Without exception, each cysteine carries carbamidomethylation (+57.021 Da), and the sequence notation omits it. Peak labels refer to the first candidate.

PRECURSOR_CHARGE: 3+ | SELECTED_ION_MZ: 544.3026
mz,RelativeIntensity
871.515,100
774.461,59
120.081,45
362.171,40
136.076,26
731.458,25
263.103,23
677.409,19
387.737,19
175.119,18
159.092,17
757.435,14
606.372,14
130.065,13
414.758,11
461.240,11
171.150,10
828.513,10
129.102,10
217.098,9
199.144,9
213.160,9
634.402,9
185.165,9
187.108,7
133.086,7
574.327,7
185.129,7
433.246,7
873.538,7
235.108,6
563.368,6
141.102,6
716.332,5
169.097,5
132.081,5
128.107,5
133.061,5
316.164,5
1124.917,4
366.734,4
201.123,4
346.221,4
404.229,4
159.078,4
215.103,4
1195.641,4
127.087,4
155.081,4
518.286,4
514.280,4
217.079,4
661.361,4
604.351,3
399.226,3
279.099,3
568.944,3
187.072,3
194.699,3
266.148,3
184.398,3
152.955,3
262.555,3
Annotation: 175.119 (y1 +R), 346.221 (y2 +K(+43.01)), 606.372 (y4 +FI), 677.409 (y5 +A), 774.461 (y6 +P), 387.737 (y6++), 871.515 (y7 +P), 263.103 (b2 +FD), 362.171 (b3 +V), 461.240 (b4 +V), 574.327 (b5 +I), 757.435 (y6-NH3), 235.108 (a2), 433.246 (a4), 141.102 (internal PA-CO), 159.078 (internal AD-CO), 169.097 (internal PA), 171.150 (internal VV-CO), 185.129 (internal IA), 185.165 (internal VI-CO), 187.072 (internal AD), 187.108 (internal DV-CO), 199.144 (internal VV), 213.160 (internal VI), 215.103 (internal DV), 266.148 (internal PPA), 316.164 (internal PAF), 399.226 (internal VIAD), 120.081 (imm F)
Best hit: FDVVIADPPAFIK(+43.01)R - good, 90%
Backbone bonds with an ion: 10 of 13 | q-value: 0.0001

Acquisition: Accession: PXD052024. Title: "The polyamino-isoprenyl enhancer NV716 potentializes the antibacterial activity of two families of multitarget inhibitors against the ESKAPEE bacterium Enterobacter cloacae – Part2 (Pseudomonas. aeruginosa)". Source organism: Pseudomonas aeruginosa BWHPSA046. Sample conditions: strain: PAO1; material: total cell lysate; extract: streptavidin enrichment of desthiobiotin-clicked proteins. Digestion protease: trypsin. Instrument for these spectra: Q Exactive Plus. Fragment peaks have been charge-reduced to 1+ wherever their charge could be determined.